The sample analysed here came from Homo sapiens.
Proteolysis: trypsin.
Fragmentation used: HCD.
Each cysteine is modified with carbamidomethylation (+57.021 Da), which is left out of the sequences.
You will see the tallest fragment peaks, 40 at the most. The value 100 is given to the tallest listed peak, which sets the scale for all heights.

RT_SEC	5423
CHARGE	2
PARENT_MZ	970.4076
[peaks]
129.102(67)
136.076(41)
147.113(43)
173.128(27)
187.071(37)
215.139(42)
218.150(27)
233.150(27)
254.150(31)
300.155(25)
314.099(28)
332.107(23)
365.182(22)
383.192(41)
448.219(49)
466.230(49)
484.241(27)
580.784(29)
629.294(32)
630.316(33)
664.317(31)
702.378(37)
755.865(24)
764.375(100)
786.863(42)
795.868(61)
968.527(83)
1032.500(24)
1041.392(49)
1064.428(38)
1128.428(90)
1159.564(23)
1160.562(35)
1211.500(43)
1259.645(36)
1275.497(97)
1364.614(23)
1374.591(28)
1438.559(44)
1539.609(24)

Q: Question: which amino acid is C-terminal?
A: Lysine (K)

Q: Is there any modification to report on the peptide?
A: Yes, oxidation on M13.

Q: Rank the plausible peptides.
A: EGITTYFSGNCTM(ox)EDAK
ID confidence: 99%
Runners-up: n/a

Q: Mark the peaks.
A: [(1275.497, "y11"), (1128.428, "y10"), (129.102, "y1-H2O"), (1041.392, "y9"), (1438.559, "y12"), (1211.500, "y11-CH4SO"), (147.113, "y1"), (383.192, "b4-H2O"), (136.076, "imm Y"), (1064.428, "y10-CH4SO"), (187.071, "b2"), (484.241, "b5-H2O"), (218.150, "y2"), (300.155, "b3"), (1539.609, "y13")]

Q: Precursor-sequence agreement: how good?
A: Calculation gives m/z 970.4060, hence an error of +1.6 ppm.

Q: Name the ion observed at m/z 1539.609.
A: m/z 1539.609, ion y13, the last 13 residues (TYFSGNCTMEDAK), charge 1+.

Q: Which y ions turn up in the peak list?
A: y1, y2, y9, y10, y11, y12 and y13.